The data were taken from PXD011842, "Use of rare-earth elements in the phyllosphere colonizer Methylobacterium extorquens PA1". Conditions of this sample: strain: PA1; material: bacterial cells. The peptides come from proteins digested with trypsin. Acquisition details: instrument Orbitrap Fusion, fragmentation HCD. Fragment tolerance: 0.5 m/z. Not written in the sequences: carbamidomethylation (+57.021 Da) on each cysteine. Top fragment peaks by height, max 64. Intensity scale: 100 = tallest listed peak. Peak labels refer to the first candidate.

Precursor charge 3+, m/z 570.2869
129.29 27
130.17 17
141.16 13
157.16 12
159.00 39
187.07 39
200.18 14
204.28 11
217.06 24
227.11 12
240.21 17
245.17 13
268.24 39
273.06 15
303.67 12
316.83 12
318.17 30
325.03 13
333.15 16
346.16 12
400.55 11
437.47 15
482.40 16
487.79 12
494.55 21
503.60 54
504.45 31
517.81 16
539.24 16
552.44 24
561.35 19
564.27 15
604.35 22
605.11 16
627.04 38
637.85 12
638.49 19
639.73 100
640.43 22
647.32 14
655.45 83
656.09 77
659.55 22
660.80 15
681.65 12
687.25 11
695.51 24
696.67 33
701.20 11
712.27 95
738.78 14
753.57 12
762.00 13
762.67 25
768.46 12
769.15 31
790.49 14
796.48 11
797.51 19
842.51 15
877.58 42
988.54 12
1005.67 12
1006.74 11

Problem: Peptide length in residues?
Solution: The peptide is 16 residues long.

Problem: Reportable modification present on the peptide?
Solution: No modification to report.

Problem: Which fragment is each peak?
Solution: a2 = 159.00, b2 = 187.07, b3 = 318.17, y9(2+) or y4 = 503.60, y12(2+) = 639.73, y6 = 659.55, y13(2+) = 696.67, y14(2+) = 762.00, y7 = 790.49, y8 = 877.58, y9 = 1005.67

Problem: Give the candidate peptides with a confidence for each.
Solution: GEMLAAMQSMGVKVEK (prob. 99%)

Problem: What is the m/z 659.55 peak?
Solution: m/z 659.55, ion y6, the last 6 residues (GVKVEK), charge 1+.

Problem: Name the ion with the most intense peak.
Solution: The ion observed at m/z 639.73 is y12(2+). It represents the last 12 residues (AAMQSMGVKVEK), charge 2+.

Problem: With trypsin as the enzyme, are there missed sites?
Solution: 1, located after K13.